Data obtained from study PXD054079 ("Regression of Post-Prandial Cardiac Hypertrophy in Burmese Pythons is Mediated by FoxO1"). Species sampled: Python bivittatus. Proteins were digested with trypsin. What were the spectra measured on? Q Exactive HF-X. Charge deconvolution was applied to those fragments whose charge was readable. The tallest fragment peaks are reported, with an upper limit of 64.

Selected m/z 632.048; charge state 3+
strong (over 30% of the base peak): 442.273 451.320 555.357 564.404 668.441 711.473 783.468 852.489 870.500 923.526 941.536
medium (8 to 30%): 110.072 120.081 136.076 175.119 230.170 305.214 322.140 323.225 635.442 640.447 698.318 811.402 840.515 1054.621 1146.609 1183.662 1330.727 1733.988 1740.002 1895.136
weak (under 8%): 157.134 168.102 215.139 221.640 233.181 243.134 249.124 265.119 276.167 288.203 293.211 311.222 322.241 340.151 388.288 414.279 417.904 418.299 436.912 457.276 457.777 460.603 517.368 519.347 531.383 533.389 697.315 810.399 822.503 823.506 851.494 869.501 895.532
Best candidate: [+304.2071]-HLIDSAIEFLK[+304.2071]
Chance of being right: 99%
Modified residues: a TMTpro tag on the N-terminus and a TMTpro tag on K11 | Theoretical neutral mass: 1893.1221 Da | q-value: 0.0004 | Organism: Python bivittatus
Ion assignments: imm. H 110.072 | imm. F 120.081 | internal IE-CO 215.139 | b1^2 221.640 | internal IE 243.134 | tag ion 305.214 | a1 414.279 | b1 442.273 | y1 451.320 | b2 555.357 | y2 564.404 | a3 640.447 | b3 668.441 | y3 711.473 | b4 783.468 | y4-H2O 822.503 | y4 840.515 | b5-H2O 852.489 | b5 870.500 | b6-H2O 923.526 | b6 941.536 | b7 1054.621 | b8 1183.662 | b9 1330.727